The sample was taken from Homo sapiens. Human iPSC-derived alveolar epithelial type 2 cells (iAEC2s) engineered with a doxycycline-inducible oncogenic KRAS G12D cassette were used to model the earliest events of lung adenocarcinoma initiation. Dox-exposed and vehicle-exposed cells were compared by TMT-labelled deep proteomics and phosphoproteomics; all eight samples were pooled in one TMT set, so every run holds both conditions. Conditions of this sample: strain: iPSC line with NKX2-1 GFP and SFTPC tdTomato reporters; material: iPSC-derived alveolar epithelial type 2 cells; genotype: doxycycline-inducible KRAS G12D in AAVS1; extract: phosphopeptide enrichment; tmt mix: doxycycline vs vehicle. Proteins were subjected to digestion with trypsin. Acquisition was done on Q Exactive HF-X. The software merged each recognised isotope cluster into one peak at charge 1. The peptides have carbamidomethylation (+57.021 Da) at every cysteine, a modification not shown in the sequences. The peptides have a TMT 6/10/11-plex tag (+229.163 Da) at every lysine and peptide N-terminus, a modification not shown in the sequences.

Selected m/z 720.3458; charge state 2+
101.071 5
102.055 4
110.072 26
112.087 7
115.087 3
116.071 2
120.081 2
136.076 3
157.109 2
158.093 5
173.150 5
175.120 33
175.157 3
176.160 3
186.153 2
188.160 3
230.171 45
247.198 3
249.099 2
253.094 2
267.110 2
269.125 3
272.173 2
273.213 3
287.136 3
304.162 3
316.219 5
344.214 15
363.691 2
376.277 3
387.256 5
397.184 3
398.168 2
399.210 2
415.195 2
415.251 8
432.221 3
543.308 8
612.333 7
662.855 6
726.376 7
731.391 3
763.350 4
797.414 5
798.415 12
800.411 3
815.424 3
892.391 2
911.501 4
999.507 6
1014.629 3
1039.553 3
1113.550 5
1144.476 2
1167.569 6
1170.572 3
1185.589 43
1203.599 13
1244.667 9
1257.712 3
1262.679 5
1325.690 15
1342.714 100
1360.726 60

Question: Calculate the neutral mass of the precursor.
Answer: 1438.677 Da [(m/z − 1.00728) × 2].

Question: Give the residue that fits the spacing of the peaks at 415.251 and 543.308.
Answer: The gap equals 128.057 and corresponds to glutamine (Q), which has a residue mass of 128.059.

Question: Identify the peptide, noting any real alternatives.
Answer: NAQS[Phospho]NALQER
Reliability: firm
Lower-ranked matches: none in contention

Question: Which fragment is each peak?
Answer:
101.07	imm. Q
102.06	imm. E
112.09	imm. R-NH3
157.11	y1-H2O
158.09	y1-NH3
175.12	y1
230.17	whole tag
287.14	y2-NH3
304.16	y2
316.22	a1
344.21	b1
387.26	a2
415.20	y3-NH3
415.25	b2
432.22	y3
543.31	b3
612.33	b4-H3PO4
726.38	b5-H3PO4
797.41	b6-H3PO4

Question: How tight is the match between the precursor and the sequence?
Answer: Since the calculated m/z is 720.3457, the error works out to +0.1 ppm.

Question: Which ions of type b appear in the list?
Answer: b1, b2 and b3.

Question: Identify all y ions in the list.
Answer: y1, y2 and y3.

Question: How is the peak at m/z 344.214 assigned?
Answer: m/z: 344.214 | Ion: b1 | Description: the first residue (N), charge 1+